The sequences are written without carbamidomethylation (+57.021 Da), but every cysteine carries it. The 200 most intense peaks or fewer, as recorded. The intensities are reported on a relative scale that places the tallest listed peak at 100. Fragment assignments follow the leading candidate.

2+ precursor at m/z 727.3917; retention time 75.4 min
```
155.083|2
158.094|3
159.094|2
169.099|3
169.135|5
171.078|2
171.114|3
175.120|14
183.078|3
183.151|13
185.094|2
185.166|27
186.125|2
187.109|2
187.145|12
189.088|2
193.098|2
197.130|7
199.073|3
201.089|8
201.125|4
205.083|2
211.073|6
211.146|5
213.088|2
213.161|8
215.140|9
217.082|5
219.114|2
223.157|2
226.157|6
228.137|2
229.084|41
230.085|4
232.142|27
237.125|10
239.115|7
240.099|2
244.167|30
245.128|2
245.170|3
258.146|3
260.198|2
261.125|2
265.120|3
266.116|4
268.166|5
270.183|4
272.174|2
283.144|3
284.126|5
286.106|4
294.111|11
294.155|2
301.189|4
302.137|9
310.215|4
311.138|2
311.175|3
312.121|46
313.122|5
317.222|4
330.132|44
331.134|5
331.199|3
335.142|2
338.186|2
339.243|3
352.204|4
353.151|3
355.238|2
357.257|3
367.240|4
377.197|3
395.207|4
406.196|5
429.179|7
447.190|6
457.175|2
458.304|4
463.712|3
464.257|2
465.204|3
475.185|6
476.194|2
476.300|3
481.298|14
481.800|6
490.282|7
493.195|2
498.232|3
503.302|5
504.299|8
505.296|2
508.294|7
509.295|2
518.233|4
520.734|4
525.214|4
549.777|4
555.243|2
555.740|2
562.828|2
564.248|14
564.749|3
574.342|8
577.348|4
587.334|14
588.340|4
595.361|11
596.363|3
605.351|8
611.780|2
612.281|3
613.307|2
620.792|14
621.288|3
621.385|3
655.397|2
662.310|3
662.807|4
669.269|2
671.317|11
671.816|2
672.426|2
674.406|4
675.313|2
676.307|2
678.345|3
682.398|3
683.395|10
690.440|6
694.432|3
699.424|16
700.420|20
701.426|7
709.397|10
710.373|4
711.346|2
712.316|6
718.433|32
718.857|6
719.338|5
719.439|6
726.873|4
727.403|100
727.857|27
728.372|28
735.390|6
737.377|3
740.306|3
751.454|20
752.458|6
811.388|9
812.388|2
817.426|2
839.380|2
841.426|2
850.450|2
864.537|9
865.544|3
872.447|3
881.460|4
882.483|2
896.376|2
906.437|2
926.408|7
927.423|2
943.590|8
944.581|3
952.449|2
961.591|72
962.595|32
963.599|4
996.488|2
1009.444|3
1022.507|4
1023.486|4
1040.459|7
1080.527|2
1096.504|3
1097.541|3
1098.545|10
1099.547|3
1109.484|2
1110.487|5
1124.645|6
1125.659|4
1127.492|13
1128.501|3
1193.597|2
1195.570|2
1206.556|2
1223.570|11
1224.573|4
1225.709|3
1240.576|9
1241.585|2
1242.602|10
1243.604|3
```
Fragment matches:
- 244.17: y2
- 357.26: y3
- 458.30: y4
- 595.36: y5
- 694.43: y6
- 751.45: y7
- 864.54: y8
- 961.59: y9
- 481.30: y9^2
- 1124.65: y10
- 562.83: y10^2
- 1225.71: y11
- 229.08: b2
- 330.13: b3
- 493.20: b4
- 996.49: b9
- 1097.54: b10
- 226.16: y2-H2O
- 339.24: y3-H2O
- 577.35: y5-H2O
- 211.07: b2-H2O
- 312.12: b3-H2O
- 475.19: b4-H2O
- 201.09: a2
- 302.14: a3
- 465.20: a4
- 268.17: internal PIG
- 270.18: internal IGV
- 338.19: internal VHT
- 352.20: internal HTL
- 395.21: internal GVHT
- 504.30: internal PIGVH
- 230.09: b2 iso1
- 245.17: y2 iso1
- 313.12: b3-H2O iso1
- 331.13: b3 iso1
- 481.80: y9^2 iso1
- 596.36: y5 iso1
- 752.46: y7 iso1
- 865.54: y8 iso1
- 962.60: y9 iso1
- 963.60: y9 iso2
Suggested sequence: [Acetyl]-ADTYPIGVHTLPK (85%)
Modified residues: acetylation on the N-terminus; Mass error: +5.2 ppm; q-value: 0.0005; Protein match: Adenosylhomocysteinase (100101173, Q1HPU7); Residues: 374-386; Organism: Bombyx mori; Neutral mass: 1452.769 Da

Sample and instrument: organism=Bombyx mori. Experimental condition: material: whole animal; time: egg, freshly laid (white); stage: egg. Enzyme: trypsin. Spectra from Orbitrap Exploris 480, fragmentation method HCD.